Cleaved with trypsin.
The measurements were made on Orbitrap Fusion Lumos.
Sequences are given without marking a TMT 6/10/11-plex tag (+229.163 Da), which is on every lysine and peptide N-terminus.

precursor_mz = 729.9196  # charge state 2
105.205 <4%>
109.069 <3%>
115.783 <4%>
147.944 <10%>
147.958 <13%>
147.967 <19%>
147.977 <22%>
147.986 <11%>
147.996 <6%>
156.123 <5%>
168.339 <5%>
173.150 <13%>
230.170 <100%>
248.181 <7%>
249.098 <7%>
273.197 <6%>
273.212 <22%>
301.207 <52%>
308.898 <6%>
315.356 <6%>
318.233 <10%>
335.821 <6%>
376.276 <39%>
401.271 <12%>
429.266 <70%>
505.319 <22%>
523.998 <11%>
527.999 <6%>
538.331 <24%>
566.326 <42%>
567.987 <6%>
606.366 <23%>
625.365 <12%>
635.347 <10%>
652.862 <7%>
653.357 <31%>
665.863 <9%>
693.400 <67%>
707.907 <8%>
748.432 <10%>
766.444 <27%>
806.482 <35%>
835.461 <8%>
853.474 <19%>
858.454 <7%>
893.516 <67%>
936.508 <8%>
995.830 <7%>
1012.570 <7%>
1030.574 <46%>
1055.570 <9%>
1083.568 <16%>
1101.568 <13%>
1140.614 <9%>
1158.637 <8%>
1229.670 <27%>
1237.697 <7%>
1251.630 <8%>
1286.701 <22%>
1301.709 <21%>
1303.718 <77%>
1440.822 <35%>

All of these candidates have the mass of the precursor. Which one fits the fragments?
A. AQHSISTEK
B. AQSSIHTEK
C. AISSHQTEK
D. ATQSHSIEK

Answer: A
Matched b and y ions per candidate: 15 for A, 9 for B, 7 for C and 5 for D.

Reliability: 99%
Fragment matches:
230.170: tag ion
429.266: b2
893.516: y6
693.400: y4
301.207: b1
1030.574: y7
566.326: b3
376.276: y1
806.482: y5
653.357: b4
766.444: b5
538.331: a3
606.366: y3
505.319: y2
273.212: a1
853.474: b6
1083.568: b8
401.271: a2
625.365: a4
748.432: b5-18
635.347: b4-18
1140.614: y8-18
1055.570: a8
1158.637: y8
936.508: b7-18
835.461: b6-18
1012.570: y7-18